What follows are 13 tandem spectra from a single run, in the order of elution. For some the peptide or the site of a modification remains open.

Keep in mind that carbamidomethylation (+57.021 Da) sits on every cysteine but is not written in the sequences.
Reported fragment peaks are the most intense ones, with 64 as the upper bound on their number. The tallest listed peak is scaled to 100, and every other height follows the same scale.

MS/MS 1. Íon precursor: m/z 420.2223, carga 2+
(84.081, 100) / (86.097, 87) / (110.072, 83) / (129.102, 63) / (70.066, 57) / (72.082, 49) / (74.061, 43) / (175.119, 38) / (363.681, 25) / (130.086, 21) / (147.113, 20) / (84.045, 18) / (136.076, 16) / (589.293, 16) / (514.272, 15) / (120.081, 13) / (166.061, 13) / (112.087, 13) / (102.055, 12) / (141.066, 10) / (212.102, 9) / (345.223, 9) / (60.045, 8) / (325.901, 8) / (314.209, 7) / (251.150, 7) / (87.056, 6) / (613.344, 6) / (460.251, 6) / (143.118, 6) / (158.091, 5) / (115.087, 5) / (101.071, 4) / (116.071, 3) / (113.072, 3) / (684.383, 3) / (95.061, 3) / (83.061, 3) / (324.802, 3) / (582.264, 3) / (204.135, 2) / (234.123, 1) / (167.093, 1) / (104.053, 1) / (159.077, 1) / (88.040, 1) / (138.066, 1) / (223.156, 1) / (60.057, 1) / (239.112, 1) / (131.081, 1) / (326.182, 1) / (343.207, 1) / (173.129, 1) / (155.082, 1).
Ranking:
1. IHEDAVR (95%)
Explained intensity: 44%
Backbone bonds with an ion: 5 of 6
Order taken from the database: A5-V6
Fragment matches:
72.082 immonium V
84.045 immonium E-18
86.097 immonium L/I
88.040 immonium D
102.055 immonium E
110.072 immonium H
112.087 immonium R-17
158.091 y1-17
175.119 y1
223.156 a2
251.150 b2
345.223 y3
363.681 y6(2+)
460.251 y4
589.293 y5

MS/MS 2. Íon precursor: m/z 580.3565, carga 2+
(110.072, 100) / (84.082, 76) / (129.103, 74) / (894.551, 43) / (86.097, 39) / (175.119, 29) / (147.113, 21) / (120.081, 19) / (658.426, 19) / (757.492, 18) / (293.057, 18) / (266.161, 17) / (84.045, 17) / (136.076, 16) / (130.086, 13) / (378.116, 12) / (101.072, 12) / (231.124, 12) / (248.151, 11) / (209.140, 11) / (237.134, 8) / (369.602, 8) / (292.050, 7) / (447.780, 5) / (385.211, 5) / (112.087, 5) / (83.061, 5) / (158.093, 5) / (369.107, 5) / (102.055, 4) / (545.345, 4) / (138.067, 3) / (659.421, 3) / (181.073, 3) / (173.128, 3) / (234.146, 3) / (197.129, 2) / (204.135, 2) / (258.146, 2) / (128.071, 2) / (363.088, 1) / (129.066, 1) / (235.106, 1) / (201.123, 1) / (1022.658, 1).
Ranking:
1. HKHVISGILR (99%)
Explained intensity: 60%
Backbone bonds with an ion: 5 of 9
Order taken from the database: H1-K2, S6-L9
Fragment matches:
84.082 immonium K-17
86.097 immonium L/I
110.072 immonium H
112.087 immonium R-17
158.093 y1-17
173.128 int(IS-28)
175.119 y1
201.123 int(IS)
209.140 int(HV-28)
237.134 int(HV)
248.151 b2-18
258.146 int(ISG)
266.161 b2
385.211 b3-18
447.780 y8(2+)
545.345 y5
658.426 y6
757.492 y7
894.551 y8

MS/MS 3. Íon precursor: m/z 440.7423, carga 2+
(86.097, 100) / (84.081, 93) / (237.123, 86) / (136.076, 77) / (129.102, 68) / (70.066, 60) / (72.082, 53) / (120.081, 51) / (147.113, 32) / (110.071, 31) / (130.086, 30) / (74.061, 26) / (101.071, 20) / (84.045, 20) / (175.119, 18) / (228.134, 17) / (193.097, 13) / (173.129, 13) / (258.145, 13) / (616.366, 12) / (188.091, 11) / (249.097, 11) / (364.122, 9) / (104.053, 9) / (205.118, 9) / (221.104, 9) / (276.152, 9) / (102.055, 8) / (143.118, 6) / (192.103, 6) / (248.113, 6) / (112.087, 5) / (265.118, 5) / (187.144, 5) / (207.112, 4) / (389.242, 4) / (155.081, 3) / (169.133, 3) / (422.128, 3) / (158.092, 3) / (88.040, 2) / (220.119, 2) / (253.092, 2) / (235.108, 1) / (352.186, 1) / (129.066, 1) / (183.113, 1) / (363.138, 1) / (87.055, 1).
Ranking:
1. TYAGVIEK (95%)
Explained intensity: 70%
Backbone bonds with an ion: 4 of 7
Order taken from the database: T1-Y2, A3-V5
Fragment matches:
72.082 immonium V
74.061 a1
84.045 immonium E-18
84.081 immonium K-17
86.097 immonium L/I
101.071 int(AG-28)
102.055 immonium E
129.066 int(AG)
129.102 y1-18
130.086 y1-17
136.076 immonium Y
147.113 y1
207.112 int(YA-28)
228.134 int(AGV)
235.108 int(YA)
237.123 a2
258.145 y2-18
265.118 b2
276.152 y2
389.242 y3
616.366 y6

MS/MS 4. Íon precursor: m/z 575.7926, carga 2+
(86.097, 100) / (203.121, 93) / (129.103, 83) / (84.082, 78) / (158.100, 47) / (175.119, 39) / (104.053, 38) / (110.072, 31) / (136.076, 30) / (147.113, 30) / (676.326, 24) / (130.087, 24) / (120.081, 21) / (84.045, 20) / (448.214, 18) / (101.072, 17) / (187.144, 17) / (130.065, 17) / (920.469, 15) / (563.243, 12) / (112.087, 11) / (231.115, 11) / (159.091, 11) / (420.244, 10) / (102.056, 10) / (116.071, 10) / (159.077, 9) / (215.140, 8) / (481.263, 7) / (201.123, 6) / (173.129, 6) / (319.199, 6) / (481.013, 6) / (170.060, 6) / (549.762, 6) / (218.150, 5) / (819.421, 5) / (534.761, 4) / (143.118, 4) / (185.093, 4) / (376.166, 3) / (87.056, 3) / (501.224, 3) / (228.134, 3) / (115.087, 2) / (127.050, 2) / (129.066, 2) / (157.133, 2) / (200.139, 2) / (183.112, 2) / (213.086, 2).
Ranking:
1. MVTGDNLTTAK (99%)
Explained intensity: 55%
Backbone bonds with an ion: 6 of 10
Order taken from the database: M1-V2, G4-L7
Fragment matches:
84.082 immonium K-17
86.097 immonium L/I
87.056 immonium N
104.053 immonium M
129.103 y1-18
130.087 y1-17
147.113 y1
200.139 y2-18
201.123 y2-17
203.121 a2
218.150 y2
231.115 b2
319.199 y3
420.244 y4
819.421 y8
920.469 y9

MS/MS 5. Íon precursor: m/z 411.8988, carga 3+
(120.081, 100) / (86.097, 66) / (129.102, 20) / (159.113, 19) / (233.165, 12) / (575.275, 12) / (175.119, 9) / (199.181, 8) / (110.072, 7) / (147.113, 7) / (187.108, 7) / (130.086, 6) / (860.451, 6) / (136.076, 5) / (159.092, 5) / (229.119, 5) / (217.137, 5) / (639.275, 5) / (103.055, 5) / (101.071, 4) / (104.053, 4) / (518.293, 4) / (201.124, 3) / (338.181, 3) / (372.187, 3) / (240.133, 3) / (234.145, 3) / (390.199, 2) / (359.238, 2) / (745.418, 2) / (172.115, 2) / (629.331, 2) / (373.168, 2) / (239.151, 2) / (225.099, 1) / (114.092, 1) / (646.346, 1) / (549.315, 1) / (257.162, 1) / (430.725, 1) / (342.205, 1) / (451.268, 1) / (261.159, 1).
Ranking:
1. FLIDVQKQDK (99%)
Explained intensity: 69%
Backbone bonds with an ion: 7 of 9
Order taken from the database: F1-L2, Q8-D9
Fragment matches:
86.097 immonium L/I
101.071 immonium Q
120.081 immonium F
129.102 y1-18
130.086 y1-17
147.113 y1
201.124 int(ID-28)
229.119 int(ID)
233.165 a2
257.162 int(QK)
261.159 b2
372.187 y3-18
373.168 y3-17
390.199 y3
430.725 y7(2+)
518.293 y4
629.331 y5-17
646.346 y5
745.418 y6
860.451 y7

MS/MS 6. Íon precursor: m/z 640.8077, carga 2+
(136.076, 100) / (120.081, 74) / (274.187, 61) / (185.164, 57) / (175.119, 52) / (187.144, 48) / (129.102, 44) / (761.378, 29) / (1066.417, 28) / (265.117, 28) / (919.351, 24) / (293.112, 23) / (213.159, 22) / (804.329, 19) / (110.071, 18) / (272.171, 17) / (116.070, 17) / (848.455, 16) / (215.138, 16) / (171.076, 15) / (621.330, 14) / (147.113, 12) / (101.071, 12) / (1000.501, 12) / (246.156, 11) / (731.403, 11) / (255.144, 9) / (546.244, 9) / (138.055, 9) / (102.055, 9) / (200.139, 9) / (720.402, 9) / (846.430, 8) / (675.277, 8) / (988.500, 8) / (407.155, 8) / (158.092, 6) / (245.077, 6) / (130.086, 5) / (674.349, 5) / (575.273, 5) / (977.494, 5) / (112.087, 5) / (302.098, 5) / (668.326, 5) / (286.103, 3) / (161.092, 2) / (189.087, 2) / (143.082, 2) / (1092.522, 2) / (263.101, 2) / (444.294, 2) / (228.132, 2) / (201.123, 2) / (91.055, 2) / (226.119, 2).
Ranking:
1. YENLSVEGDVR (50%)
2. YENISVEGDVR (50%)
Fragment matches (top candidate):
102.055 immonium E
112.087 immonium R-17
136.076 immonium Y
158.092 y1-17
175.119 y1
265.117 a2
274.187 y2
293.112 b2
302.098 int(EGD)
407.155 b3
575.273 y5
674.349 y6
761.378 y7
988.500 y9
Probably mixed in: VLFDEECNPR/2 at m/z 639.79, with b2 213.159, y2 272.171, y4 546.244, y6 804.329, y7 919.351, y8 1066.417

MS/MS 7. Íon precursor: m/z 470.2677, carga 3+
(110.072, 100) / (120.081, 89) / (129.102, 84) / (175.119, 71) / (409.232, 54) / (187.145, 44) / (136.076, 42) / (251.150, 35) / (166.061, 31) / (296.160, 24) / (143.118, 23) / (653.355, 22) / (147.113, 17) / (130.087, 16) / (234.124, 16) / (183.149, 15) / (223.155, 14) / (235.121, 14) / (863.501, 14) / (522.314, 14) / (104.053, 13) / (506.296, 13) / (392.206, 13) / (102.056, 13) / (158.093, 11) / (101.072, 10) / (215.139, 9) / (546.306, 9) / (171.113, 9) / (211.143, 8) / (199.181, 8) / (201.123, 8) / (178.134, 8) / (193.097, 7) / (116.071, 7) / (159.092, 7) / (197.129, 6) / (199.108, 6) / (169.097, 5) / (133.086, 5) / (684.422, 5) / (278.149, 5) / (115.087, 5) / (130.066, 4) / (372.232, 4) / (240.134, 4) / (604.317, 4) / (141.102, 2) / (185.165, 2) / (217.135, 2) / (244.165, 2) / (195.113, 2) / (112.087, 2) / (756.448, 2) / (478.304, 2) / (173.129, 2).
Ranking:
1. LHPPTPLMLPHR (99%)
Explained intensity: 43%
Backbone bonds with an ion: 6 of 11
Order taken from the database: L1-H2, P3-T5, P6-L7, P10-H11
Fragment matches:
104.053 immonium M
110.072 immonium H
112.087 immonium R-17
158.093 y1-17
175.119 y1
223.155 a2
251.150 b2
278.149 int(PPT-18)
296.160 int(PPT)
392.206 y3-17
409.232 y3
506.296 int(PPTPL)
522.314 y4
546.306 b5
653.355 y5
756.448 b7
863.501 y7

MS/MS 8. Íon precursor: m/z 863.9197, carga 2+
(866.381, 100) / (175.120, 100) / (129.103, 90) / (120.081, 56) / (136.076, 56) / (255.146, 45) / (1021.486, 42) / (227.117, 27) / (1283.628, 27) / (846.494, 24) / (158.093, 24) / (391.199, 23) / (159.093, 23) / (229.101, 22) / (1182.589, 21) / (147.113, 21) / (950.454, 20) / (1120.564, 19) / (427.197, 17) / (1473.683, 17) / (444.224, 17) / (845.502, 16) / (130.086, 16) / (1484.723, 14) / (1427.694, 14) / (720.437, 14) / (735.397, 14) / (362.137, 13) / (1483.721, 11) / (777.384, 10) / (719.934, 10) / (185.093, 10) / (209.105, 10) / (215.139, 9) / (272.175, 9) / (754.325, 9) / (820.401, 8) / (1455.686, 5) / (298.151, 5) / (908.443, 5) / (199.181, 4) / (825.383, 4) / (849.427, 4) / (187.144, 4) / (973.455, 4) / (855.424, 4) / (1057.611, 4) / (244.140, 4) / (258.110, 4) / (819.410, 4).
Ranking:
1. SRAEYVAMAANSGFPR (99%)
Explained intensity: 51%
Backbone bonds with an ion: 9 of 15
Order taken from the database: A3-E4, A9-F14
Fragment matches:
120.081 immonium F
136.076 immonium Y
158.093 y1-17
175.120 y1
227.117 b2-17
244.140 b2
255.146 y2-17
272.175 y2
298.151 b3-17
427.197 b4-17
444.224 b4
777.384 b7
819.410 y8
820.401 y15(2+)
855.424 p-17(2+)
908.443 b8
950.454 y9
1021.486 y10
1120.564 y11
1283.628 y12
1455.686 b14
1483.721 y14
1484.723 y14 M+1

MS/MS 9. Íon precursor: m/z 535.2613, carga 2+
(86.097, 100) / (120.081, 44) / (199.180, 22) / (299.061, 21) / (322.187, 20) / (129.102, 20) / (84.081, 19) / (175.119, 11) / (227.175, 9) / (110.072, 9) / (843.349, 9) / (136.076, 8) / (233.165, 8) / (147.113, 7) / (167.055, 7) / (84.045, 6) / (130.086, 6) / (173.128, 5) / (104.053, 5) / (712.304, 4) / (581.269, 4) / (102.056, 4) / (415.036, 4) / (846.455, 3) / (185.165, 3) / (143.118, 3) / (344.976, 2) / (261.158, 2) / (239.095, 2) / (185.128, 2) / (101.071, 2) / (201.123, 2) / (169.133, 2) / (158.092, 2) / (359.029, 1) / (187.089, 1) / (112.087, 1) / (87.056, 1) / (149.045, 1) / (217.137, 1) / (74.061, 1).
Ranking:
1. ILMMSGDFR (99%)
Explained intensity: 60%
Backbone bonds with an ion: 5 of 8
Order taken from the database: S5-D7
Fragment matches:
86.097 immonium L/I
104.053 immonium M
112.087 immonium R-17
120.081 immonium F
158.092 y1-17
175.119 y1
199.180 a2
227.175 b2
322.187 y2
581.269 y5
712.304 y6
843.349 y7

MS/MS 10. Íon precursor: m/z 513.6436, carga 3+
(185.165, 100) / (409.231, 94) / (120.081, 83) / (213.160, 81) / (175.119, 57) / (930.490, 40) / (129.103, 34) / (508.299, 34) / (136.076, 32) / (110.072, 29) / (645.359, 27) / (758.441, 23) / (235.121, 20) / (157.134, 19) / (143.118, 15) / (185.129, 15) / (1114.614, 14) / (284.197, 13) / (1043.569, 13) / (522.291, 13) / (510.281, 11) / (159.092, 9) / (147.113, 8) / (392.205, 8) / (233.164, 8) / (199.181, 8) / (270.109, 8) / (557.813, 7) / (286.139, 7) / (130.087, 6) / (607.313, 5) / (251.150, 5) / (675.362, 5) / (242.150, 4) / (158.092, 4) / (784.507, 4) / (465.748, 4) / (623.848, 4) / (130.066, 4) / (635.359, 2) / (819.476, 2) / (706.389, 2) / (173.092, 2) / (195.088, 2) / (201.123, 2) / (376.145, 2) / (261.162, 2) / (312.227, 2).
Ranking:
1. VLVLALGDLHVPHR (99%)
Explained intensity: 71%
Backbone bonds with an ion: 10 of 13
Order taken from the database: V1-L2, G7-D8, P12-H13
Fragment matches:
110.072 immonium H
157.134 int(LA-28)
158.092 y1-17
175.119 y1
185.129 int(LA)
185.165 a2
213.160 b2
235.121 int(PH)
242.150 int(ALG)
251.150 int(LH)
284.197 int(VLA)
286.139 int(LGD)
312.227 b3
392.205 y3-17
409.231 y3
465.748 y8(2+)
508.299 y4
522.291 y9(2+)
557.813 y10(2+)
645.359 y5
758.441 y6
930.490 y8
1043.569 y9
1114.614 y10

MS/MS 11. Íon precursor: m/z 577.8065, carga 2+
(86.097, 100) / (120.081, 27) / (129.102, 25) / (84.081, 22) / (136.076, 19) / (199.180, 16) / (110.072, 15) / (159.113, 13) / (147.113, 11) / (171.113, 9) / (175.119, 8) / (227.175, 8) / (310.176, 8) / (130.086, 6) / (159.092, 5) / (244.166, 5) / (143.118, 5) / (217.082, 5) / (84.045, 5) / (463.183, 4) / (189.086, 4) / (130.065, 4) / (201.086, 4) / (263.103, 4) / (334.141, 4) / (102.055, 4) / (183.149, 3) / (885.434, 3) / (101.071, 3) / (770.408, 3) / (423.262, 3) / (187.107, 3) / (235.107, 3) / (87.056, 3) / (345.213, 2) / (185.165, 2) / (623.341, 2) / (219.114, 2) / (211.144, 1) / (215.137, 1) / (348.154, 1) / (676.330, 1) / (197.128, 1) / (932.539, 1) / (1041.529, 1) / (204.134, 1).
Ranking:
1. LGVDFAELYK (99%)
Explained intensity: 72%
Backbone bonds with an ion: 8 of 9
Order taken from the database: A6-E7
Fragment matches:
84.045 immonium E-18
84.081 immonium K-17
86.097 immonium L/I
102.055 immonium E
120.081 immonium F
129.102 y1-18
130.086 y1-17
136.076 immonium Y
143.118 a2
147.113 y1
171.113 b2
201.086 int(AE)
219.114 int(FA)
235.107 int(DF-28)
263.103 int(DF)
310.176 y2
334.141 int(DFA)
348.154 int(FAE)
423.262 y3
463.183 int(DFAE)
623.341 y5
770.408 y6
885.434 y7
1041.529 y9

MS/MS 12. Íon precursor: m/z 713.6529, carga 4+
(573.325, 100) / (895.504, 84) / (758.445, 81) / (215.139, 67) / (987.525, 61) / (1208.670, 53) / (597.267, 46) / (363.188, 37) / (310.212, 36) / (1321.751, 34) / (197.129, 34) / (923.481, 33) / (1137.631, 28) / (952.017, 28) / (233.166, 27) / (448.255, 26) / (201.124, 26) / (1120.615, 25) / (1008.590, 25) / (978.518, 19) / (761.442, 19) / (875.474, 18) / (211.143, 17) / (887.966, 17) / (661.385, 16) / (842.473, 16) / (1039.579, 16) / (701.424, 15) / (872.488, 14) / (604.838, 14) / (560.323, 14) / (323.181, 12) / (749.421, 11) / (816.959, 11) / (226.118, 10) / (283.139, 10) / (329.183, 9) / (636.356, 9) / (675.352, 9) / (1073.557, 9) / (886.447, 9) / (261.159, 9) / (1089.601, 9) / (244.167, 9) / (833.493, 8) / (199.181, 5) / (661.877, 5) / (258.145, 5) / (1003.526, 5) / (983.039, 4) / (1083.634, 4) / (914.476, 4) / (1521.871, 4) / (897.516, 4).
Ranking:
1. ITIFGNKLDSLQSLLAEIHGKPISEK (99%)
Explained intensity: 69%
Backbone bonds with an ion: 14 of 25
Order taken from the database: I1-T2, I3-K7, D9-S10, L11-Q12, S13-L14, P22-I23, S24-K26
Fragment matches:
197.129 b2-18
201.124 int(SL)
211.143 int(PI)
215.139 b2
233.166 int(IF-28)
258.145 y2-18
261.159 int(IF)
310.212 b3-18
323.181 int(HGK)
329.183 int(SLQ)
363.188 y3
448.255 y8(2+)
573.325 y5
604.838 y11(2+)
661.385 y12(2+)
701.424 y6
758.445 y7
761.442 y14(2+)
816.959 y15-17(2+)
895.504 y8
983.039 y18(2+)
1008.590 y9
1039.579 y19(2+)
1089.601 b10
1120.615 y10-17
1137.631 y10
1208.670 y11
1321.751 y12
1521.871 y14

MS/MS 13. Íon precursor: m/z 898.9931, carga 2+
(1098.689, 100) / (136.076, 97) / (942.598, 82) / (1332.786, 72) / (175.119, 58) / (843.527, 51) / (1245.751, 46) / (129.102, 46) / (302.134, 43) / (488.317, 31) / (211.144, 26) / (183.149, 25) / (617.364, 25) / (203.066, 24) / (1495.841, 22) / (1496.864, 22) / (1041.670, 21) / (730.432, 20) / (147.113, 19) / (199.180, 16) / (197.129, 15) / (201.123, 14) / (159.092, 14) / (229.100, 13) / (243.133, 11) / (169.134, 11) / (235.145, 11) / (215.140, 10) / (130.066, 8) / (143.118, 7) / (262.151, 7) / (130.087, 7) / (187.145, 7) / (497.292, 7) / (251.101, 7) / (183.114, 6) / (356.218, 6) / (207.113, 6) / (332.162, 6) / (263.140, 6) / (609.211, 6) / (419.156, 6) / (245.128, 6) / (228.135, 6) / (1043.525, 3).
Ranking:
1. SDVYSFGVVLLELLSR (99%)
Explained intensity: 72%
Backbone bonds with an ion: 12 of 15
Order taken from the database: S1-D2
Fragment matches:
136.076 immonium Y
175.119 y1
183.114 int(LS-18)
201.123 int(LS)
203.066 b2
215.140 int(LE-28)
235.145 int(VY-28)
243.133 int(LE)
245.128 y2-17
251.101 int(YS)
262.151 y2
263.140 int(VY)
302.134 b3
356.218 int(LLE)
488.317 y4
617.364 y5
843.527 y7
942.598 y8
1041.670 y9
1098.689 y10
1245.751 y11
1332.786 y12
1495.841 y13

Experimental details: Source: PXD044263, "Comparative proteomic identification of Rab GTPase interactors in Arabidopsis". Sample: Arabidopsis thaliana. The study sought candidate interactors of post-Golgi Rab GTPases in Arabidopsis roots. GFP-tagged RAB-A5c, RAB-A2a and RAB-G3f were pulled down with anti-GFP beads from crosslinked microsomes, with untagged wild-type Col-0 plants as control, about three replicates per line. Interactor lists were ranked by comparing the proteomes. Liquid-grown seedling roots treated with NAA; DTSSP crosslinking, microsome solubilisation in CHAPS, anti-GFP magnetic bead co-IP; short SDS-PAGE, in-gel trypsin digestion; C18 nanoLC 60 min gradient, Q Exactive HF, top-12 HCD. Sample details: strain: Col-0; material: roots; treatment: naphthyl acetic acid; dose: 5 µM; time: 3 days after treatment (17 days growth); medium: 0.3x Murashige and Skoog, 1% sucrose, liquid; extract: anti-GFP co-immunoprecipitation of crosslinked microsomes. Digestion: trypsin.